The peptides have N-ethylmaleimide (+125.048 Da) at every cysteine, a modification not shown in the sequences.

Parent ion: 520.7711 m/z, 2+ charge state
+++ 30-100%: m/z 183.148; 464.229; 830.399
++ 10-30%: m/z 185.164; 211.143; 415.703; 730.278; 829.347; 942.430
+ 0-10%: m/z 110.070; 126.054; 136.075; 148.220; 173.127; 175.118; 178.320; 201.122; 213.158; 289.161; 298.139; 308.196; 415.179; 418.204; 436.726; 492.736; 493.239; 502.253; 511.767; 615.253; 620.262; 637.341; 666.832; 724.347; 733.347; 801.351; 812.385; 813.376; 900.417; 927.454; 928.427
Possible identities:
* LPPLSDENR 0.99
Precursor error: -2.1 ppm
Matched intensity: 76%
Bond coverage: 7 of 8
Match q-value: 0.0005
Neutral mass: 1039.528 Da
Annotation:
y7	830.399
y8++	464.229
a2	183.148
b2	211.143
y7++	415.703
y5	620.262
y6	733.347
y3	418.204
y1	175.118
y2	289.161
y7-NH3	813.376
int(LS)	201.122
y8	927.454
y7-H2O	812.385
b3	308.196
prec-H2O++	511.767
int(LS-CO)	173.127

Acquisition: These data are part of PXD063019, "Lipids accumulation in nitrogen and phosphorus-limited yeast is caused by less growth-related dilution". The study's record names Yarrowia lipolytica and Rhodotorula toruloides. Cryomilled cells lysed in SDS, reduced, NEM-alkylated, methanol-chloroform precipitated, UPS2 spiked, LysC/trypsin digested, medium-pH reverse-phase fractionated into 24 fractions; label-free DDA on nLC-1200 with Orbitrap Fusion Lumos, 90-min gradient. For digestion, trypsin was used. Fragmentation used: HCD.